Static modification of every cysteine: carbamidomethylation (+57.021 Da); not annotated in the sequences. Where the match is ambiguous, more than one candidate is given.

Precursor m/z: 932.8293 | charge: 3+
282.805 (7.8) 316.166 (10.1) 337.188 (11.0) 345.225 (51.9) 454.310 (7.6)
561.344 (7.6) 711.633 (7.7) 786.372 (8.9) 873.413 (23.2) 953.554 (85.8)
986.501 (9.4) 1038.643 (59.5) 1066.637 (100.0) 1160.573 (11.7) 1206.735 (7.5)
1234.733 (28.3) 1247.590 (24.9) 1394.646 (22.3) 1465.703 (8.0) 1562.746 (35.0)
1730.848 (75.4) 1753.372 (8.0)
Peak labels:
316.166  int. PAF
337.188  int. PAPA
345.225  y3
454.310  b4
786.372  y6
873.413  y7
953.554  b10
986.501  y8
1038.643  a11
1066.637  b11
1160.573  y10
1206.735  a13
1234.733  b13
1247.590  y11
1394.646  y12
1465.703  y13
1562.746  y14
1730.848  y16
Top hit: RVVVTAAQAGIPAPAFSSSLSYYDGIR
Assignment confidence: 90%
Lower-ranked matches: none
Mods: none; Error: +1.9 ppm; Matched intensity: 95%; Bonds covered: 12 of 26; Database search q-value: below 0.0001; Measured neutral mass: 2795.466 Da

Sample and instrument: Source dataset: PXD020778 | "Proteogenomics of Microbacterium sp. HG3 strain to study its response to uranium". The sample derives from Microbacterium sp. The sample: strain: HG3. Digestion enzyme: trypsin. The data come from Q Exactive HF.